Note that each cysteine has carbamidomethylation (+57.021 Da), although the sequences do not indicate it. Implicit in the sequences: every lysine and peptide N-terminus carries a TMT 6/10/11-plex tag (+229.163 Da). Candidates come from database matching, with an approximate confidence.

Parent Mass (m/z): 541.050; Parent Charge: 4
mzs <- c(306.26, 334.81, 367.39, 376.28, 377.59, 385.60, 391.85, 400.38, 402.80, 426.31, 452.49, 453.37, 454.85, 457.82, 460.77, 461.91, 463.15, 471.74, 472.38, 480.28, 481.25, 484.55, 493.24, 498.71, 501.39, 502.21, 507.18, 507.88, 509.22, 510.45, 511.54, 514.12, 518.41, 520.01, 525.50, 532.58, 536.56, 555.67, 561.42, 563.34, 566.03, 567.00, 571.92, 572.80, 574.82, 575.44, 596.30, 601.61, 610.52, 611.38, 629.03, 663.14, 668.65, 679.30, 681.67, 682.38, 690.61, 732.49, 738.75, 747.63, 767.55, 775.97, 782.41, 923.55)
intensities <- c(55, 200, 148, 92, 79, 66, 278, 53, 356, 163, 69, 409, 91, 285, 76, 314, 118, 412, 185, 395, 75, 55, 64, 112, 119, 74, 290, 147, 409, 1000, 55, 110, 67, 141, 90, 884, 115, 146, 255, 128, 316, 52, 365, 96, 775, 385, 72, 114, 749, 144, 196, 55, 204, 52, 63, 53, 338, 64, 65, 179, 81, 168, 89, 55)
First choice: IHMGNCAENTAKK, 0.99
Formula: C83[13C]12H160N23[15N]3O26S2
Theoretical neutral mass: 2160.1752 Da
Intensity explained: 54%
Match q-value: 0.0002
Organism: Rattus norvegicus
Measured neutral mass: 2160.171 Da
Fragment annotation: b3^2 306.26 | b4^2 334.81 | y2^2 367.39 | y1 376.28 | b5^2 391.85 | y3^2 402.80 | y4^2 453.37 | b6^2 471.74 | b2 480.28 | b2 isotope 481.25 | b7^2 507.18 | y5^2 510.45 | precursor-18^4 536.56 | y11^3 561.42 | b8^2 571.92 | y6^2 574.82 | y7^2 610.52 | b9^2 629.03 | b10^2 679.30 | y8^2 690.61 | y9^2 747.63 | y10^2 775.97 | b5 782.41

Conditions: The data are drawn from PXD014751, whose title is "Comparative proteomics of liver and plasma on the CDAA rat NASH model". The sample derives from Rattus norvegicus. Proteins were digested with trypsin. Fragmentation by CID; spectra measured on Orbitrap Fusion Lumos. MS2 resolution: low (0.5 m/z tolerance).